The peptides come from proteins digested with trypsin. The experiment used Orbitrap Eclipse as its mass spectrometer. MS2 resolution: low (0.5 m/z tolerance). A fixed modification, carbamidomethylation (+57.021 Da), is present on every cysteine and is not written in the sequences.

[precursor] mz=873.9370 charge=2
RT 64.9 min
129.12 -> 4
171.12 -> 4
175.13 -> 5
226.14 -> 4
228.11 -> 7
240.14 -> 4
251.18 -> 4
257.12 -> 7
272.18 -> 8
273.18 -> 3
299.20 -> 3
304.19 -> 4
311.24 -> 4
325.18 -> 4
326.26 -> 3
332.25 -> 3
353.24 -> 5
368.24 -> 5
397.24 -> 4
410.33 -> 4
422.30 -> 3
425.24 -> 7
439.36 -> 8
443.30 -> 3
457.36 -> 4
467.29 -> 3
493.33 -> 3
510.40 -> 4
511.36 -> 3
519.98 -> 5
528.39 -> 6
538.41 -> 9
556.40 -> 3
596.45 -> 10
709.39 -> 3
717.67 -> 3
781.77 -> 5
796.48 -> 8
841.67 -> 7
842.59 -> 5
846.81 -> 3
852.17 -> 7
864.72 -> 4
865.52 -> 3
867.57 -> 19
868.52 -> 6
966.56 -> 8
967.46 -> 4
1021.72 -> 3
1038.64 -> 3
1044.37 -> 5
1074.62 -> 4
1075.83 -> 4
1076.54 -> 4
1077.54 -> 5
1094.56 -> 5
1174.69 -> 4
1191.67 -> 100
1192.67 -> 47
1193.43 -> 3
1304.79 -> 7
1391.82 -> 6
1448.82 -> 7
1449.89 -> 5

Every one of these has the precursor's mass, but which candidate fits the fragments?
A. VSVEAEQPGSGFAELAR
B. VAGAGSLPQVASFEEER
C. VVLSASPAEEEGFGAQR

The answer is B, VAGAGSLPQVASFEEER.

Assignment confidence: 99%
Assigned peaks:
ion	m/z
b2+	171.12
y1+	175.13
b3+	228.11
b4+	299.20
y2+	304.19
b6-H2O+	425.24
b6+	443.30
a7+	528.39
b7-H2O+	538.41
b7+	556.40
y10++	596.45
y5+	709.39
y6+	796.48
y7+	867.57
y7+ iso1	868.52
y8+	966.56
y8+ iso1	967.46
b12-NH3+	1021.72
b12+	1038.64
y9-H2O+	1076.54
y9-NH3+	1077.54
y9+	1094.56
y10-NH3+	1174.69
y10+	1191.67
y10+ iso1	1192.67
y11+	1304.79
y12+	1391.82
y13+	1448.82
y13+ iso1	1449.89